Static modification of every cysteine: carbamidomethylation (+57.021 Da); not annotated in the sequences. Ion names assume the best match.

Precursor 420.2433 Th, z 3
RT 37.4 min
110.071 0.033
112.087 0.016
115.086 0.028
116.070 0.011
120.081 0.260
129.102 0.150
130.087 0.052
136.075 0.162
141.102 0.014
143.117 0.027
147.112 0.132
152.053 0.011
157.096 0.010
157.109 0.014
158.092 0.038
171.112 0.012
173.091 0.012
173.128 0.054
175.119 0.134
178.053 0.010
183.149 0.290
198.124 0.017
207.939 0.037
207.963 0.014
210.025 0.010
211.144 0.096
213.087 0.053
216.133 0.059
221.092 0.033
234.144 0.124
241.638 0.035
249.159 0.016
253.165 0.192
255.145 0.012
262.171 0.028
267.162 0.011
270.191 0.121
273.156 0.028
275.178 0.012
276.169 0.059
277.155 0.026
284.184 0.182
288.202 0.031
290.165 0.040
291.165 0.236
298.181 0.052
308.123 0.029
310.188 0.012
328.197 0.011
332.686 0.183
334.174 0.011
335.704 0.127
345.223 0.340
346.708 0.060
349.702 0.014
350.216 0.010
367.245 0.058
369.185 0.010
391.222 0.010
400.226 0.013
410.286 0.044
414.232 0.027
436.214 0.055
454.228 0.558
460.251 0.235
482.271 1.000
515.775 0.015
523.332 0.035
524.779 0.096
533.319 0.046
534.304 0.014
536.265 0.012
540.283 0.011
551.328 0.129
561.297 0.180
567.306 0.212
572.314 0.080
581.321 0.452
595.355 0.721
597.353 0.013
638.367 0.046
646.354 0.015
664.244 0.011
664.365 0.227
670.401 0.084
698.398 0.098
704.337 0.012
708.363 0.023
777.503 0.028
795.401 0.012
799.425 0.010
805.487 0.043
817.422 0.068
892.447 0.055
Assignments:
112.087,R-NH3 immonium
129.102,y(1)-H2O+
130.087,y(1)-NH3+
136.075,Y immonium
147.112,y(1)+
175.119,b(3)-H2O++
183.149,int LP-CO
211.144,int LP
213.087,int PD
216.133,y(2)-H2O+
221.092,int YG
234.144,y(2)+
241.638,b(4)++
249.159,int IY-CO
253.165,b(2)-NH3+
270.191,b(2)+
273.156,y(3)-H2O+
277.155,int IY
291.165,y(3)+
298.181,b(5)++
308.123,int YGS
332.686,y(6)++
334.174,int IYG
346.708,b(6)++
350.216,b(3)-NH3+
367.245,b(3)+
369.185,int RPD
436.214,y(4)-H2O+
454.228,y(4)+
482.271,b(4)+
595.355,b(5)+
646.354,y(6)-H2O+
664.365,y(6)+
805.487,b(7)+
Plausible peptides:
- LRPDLPIYGSK - very high
PTMs: none | Precursor mass error: -0.0 ppm | Share of listed intensity explained: 58% | Backbone bonds with an ion: 9 of 10 | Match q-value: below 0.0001 | Organism: Amycolatopsis mediterranei | Observed mass: 1257.708 Da

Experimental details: Source organism: Amycolatopsis mediterranei S699. Cleaved with trypsin. For these measurements the instrument was Q Exactive.